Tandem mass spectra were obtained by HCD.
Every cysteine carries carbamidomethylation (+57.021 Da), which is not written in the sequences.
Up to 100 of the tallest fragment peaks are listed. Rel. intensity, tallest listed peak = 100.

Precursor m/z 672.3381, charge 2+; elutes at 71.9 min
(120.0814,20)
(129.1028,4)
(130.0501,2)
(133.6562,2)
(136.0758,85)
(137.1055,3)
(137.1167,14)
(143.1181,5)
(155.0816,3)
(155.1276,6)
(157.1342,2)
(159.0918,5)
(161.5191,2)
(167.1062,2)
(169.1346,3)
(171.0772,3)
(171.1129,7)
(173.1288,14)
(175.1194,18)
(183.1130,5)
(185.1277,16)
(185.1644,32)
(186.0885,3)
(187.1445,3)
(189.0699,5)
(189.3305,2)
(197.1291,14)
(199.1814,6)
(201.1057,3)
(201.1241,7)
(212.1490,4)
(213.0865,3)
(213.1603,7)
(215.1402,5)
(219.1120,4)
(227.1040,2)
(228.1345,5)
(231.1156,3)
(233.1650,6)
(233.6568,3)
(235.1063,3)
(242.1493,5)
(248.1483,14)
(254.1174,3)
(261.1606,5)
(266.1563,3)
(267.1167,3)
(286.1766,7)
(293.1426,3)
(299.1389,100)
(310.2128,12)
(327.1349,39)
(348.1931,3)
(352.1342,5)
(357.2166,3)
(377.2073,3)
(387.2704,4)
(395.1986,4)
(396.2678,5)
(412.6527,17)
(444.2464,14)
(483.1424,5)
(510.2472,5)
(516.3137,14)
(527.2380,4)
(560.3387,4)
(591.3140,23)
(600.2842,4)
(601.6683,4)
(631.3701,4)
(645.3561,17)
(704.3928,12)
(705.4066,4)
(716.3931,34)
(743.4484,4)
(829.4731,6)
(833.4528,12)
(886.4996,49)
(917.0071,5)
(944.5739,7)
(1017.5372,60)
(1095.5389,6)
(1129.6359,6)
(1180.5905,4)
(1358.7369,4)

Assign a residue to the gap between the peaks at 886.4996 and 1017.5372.
Observed difference: 131.0376. Matching residue: methionine (M). Residue mass: 131.0405.

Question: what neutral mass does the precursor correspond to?
Take the m/z, subtract 1.00728, multiply what remains by 2, and you get 1342.662 Da.

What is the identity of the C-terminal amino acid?
Arginine, i.e. R.

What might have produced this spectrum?
#1 YYMGLAEELVR (prob. 99%)

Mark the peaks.
175.1194 [y1] | 387.2704 [y3] | 516.3137 [y4] | 645.3561 [y5] | 716.3931 [y6] | 829.4731 [y7] | 886.4996 [y8] | 1017.5372 [y9] | 1180.5905 [y10] | 327.1349 [b2] | 299.1389 [a2] | 143.1181 [GL-CO internal] | 157.1342 [LA-CO internal] | 171.1129 [GL internal] | 185.1277 [LA internal] | 185.1644 [LV-CO internal] | 189.0699 [MG internal] | 213.1603 [LV internal] | 242.1493 [GLA internal] | 352.1342 [YMG internal] | 136.0758 [imm Y]